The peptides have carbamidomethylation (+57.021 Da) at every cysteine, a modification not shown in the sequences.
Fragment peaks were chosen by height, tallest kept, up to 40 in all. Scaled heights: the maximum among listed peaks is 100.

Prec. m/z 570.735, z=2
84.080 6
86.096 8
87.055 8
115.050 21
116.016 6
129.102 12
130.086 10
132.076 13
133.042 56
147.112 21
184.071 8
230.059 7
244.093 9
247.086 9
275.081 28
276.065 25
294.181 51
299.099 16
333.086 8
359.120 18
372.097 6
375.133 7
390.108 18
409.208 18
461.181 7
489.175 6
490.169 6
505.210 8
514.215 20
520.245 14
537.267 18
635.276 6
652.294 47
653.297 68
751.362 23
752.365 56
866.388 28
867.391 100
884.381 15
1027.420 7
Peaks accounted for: 147.11 [y1] | 294.18 [y2] | 409.21 [y3] | 537.27 [y4] | 652.29 [y5] | 751.36 [y6] | 866.39 [y7] | 115.05 [b2] | 275.08 [b3] | 390.11 [b4] | 489.18 [b5] | 129.10 [y1-H2O] | 130.09 [y1-NH3] | 520.25 [y4-NH3] | 372.10 [b4-H2O] | 87.06 [a2] | 247.09 [a3] | 461.18 [a5] | 244.09 [internal DQ] | 276.07 [internal CD] | 333.09 [internal GCD] | 359.12 [internal DQD] | 375.13 [internal CDV] | 84.08 [immonium K-NH3] | 133.04 [immonium C(cam)]
Top hit: GGCDVDQDFK (0.99)
Mods: only the fixed ones
Theoretical neutral mass: 1139.4553 Da
Intensity explained: 58%
Taxon: Pisum sativum
Neutral mass: 1139.455 Da

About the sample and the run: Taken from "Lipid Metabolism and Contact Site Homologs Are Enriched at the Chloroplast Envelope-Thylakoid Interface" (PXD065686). The material is from Lathyrus oleraceus. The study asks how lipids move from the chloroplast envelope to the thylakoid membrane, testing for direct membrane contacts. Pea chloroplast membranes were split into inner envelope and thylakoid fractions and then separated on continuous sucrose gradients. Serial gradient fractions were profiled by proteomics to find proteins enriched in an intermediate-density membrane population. The digesting enzyme was trypsin. The instrument used was Orbitrap Eclipse.